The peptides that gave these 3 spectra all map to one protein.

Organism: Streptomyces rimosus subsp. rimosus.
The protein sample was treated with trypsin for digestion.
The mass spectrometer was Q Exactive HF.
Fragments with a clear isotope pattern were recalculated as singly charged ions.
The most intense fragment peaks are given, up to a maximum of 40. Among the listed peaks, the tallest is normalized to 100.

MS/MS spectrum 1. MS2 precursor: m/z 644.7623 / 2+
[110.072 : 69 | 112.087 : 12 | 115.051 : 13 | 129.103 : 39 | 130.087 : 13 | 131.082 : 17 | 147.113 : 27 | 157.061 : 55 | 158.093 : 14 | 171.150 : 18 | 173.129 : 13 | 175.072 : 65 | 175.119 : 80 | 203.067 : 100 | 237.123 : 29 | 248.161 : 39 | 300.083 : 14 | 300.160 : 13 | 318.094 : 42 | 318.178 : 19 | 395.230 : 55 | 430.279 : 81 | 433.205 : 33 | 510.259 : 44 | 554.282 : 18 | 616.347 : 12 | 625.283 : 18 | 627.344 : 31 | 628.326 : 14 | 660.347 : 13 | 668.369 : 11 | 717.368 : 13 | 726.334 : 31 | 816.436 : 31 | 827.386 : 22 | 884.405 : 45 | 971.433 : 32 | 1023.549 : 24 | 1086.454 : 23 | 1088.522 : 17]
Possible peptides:
- SDDSGTTDN[Deamidated]FTK	almost certain
Fragment annotation: [(129.103, "y1-H2O"), (130.087, "y1-NH3"), (147.113, "y1"), (175.072, "a2"), (203.067, "b2"), (248.161, "y2"), (300.083, "b3-H2O"), (318.094, "b3"), (395.230, "y3"), (510.259, "y4"), (625.283, "y5"), (726.334, "y6"), (827.386, "y7"), (884.405, "y8"), (971.433, "y9"), (1086.454, "y10")]

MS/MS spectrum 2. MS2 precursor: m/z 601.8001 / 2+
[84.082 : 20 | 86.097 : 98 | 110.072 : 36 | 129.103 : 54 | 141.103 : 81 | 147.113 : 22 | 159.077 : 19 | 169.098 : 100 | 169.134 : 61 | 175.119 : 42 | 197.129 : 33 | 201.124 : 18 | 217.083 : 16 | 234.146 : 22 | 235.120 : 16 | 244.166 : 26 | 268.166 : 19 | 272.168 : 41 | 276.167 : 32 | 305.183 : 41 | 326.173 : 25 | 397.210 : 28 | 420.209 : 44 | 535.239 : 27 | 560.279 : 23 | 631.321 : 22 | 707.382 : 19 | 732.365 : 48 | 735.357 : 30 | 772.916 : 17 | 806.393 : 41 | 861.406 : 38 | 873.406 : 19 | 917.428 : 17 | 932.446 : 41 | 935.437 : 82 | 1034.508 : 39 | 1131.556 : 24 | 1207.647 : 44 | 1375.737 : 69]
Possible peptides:
- APVEATVDN[Deamidated]ASK	almost certain
Fragment annotation: [(84.082, "K-NH3 immonium"), (129.103, "y1-H2O"), (141.103, "a2"), (147.113, "y1"), (159.077, "int(AS)"), (169.098, "b2"), (169.134, "int(PV-CO)"), (197.129, "int(PV)"), (201.124, "int(TV)"), (234.146, "y2"), (268.166, "b3"), (305.183, "y3"), (326.173, "int(PVE)"), (397.210, "b4"), (420.209, "y4"), (535.239, "y5"), (735.357, "y7"), (806.393, "y8"), (917.428, "y9-H2O"), (935.437, "y9"), (1034.508, "y10"), (1131.556, "y11")]

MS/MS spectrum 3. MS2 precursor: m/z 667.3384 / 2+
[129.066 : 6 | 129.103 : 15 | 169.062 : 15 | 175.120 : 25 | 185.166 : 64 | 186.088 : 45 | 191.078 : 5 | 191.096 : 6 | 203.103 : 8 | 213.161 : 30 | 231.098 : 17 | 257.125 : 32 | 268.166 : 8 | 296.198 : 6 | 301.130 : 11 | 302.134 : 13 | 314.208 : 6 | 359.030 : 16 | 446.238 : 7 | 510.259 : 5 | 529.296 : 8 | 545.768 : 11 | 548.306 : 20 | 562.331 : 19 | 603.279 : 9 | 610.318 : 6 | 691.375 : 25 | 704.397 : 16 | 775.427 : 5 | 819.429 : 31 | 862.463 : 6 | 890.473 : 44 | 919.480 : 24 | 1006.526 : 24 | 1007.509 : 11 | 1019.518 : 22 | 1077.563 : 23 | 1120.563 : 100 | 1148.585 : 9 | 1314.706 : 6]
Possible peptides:
- GQAASGSAGVSSQVK	almost certain
Fragment annotation: [(129.103, "y1-H2O"), (169.062, "b2-NH3"), (186.088, "b2"), (257.125, "b3"), (548.306, "y5"), (704.397, "y7"), (775.427, "y8"), (862.463, "y9"), (919.480, "y10"), (1006.526, "y11"), (1077.563, "y12"), (1148.585, "y13")]

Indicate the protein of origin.
Phosphate-binding protein (pstS1, A0ABY3Z5U7).

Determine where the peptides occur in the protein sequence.
SDDSGTTDNFTK (195-206), GQAASGSAGVSSQVK (229-243), APVEATVDNASK (273-284).

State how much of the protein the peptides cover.
39/375 residues (10%).